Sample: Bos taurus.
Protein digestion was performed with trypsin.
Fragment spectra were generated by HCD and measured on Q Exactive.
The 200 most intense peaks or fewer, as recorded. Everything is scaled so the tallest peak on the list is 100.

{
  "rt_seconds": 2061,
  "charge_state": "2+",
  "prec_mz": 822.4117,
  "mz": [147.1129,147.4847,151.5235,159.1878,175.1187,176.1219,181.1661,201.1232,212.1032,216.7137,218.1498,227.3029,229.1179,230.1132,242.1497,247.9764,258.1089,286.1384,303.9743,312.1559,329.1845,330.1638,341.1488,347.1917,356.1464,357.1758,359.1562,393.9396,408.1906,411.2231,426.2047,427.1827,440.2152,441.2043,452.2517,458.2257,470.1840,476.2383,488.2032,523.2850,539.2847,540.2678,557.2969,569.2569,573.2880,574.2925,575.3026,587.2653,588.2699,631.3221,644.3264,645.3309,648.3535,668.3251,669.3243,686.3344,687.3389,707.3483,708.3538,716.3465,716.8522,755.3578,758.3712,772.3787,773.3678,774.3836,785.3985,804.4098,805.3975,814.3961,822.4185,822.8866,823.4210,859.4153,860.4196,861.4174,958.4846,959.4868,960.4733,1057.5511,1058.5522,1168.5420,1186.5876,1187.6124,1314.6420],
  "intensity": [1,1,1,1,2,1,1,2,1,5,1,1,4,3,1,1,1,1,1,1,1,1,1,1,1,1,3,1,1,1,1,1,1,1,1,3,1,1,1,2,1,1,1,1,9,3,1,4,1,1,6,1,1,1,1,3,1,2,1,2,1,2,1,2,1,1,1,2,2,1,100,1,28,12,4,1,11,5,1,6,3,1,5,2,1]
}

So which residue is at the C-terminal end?
Lysine, written K.

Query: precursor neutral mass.
1642.809 Da, the result of (m/z minus 1.00728) times 2.

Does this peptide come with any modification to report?
No, none to report.

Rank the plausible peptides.
VETQEVVSQAPEEAK, probability 99%

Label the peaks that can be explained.
y1 = 147.1129, y2 = 218.1498, y3 = 347.1917, y4 = 476.2383, y5 = 573.2880, y6 = 644.3264, y7 = 772.3787, y8 = 859.4153, y9 = 958.4846, y10 = 1057.5511, y11 = 1186.5876, y12 = 1314.6420, b2 = 229.1179, b3 = 330.1638, b4 = 458.2257, b5 = 587.2653, b6 = 686.3344, b7 = 785.3985, y3-H2O = 329.1845, y7-NH3 = 755.3578, b3-H2O = 312.1559, b4-H2O = 440.2152, b4-NH3 = 441.2043, b5-H2O = 569.2569, b6-H2O = 668.3251, a2 = 201.1232, int(TQ-H2O) = 212.1032, int(TQ) = 230.1132, int(QE) = 258.1089, int(PEE) = 356.1464, int(QEV) = 357.1758, int(ETQ) = 359.1562, int(APEE) = 427.1827, y5 isotope = 574.2925, b5 isotope = 588.2699, y6 isotope = 645.3309, b6-H2O isotope = 669.3243, b6 isotope = 687.3389, y8 isotope = 860.4196, y8 2nd isotope = 861.4174, y9 isotope = 959.4868, y10 isotope = 1058.5522